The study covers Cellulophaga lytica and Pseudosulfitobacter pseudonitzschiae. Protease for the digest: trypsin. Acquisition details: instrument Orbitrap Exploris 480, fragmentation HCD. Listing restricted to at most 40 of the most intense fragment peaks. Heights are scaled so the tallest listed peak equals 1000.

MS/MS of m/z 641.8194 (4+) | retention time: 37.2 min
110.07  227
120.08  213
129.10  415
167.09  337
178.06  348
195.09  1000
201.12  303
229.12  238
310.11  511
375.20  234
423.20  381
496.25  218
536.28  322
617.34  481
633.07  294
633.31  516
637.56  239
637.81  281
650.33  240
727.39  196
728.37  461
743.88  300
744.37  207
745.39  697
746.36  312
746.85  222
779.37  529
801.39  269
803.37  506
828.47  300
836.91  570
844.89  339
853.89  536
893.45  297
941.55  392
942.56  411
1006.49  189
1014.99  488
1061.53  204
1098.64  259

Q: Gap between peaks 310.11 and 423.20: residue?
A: The observed gap, 113.09, agrees with the residue mass of leucine or isoleucine (L/I), 113.08.

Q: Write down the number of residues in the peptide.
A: Residues: 22.

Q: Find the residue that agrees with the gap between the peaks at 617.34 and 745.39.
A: Observed difference: 128.05. Matching residue: glutamine (Q). Residue mass: 128.06.

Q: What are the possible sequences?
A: GHDLINELADHFENTLQNKNNK (99%)

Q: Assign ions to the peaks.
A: 195.09: b2, 745.39: y6, 836.91: y14^2+, 853.89: b15^2+, 779.37: b7, 310.11: b3, 803.37: b14^2+, 1014.99: y17^2+, 617.34: y5, 728.37: y6-NH3, 129.10: y1-H2O, 423.20: b4, 844.89: b15-H2O^2+, 167.09: a2, 536.28: b5, 201.12: internal-DL-CO, 743.88: y12^2+, 893.45: y15^2+, 637.81: precursor-NH3^4+ isotope, 801.39: y13^2+, 650.33: b6, 637.56: precursor-NH3^4+, 229.12: internal-DL, 375.20: y3, 110.07: H immonium, 496.25: y12^3+, 120.08: F immonium, 1006.49: y17-NH3^2+

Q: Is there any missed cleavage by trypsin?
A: Missed sites: 1, after K19.

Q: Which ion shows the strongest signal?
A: At m/z 195.09 the ion is b2, which denotes the first 2 residues (GH), charge 1+.

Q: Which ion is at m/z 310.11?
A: It is b3 at m/z 310.11: the first 3 residues (GHD), charge 1+.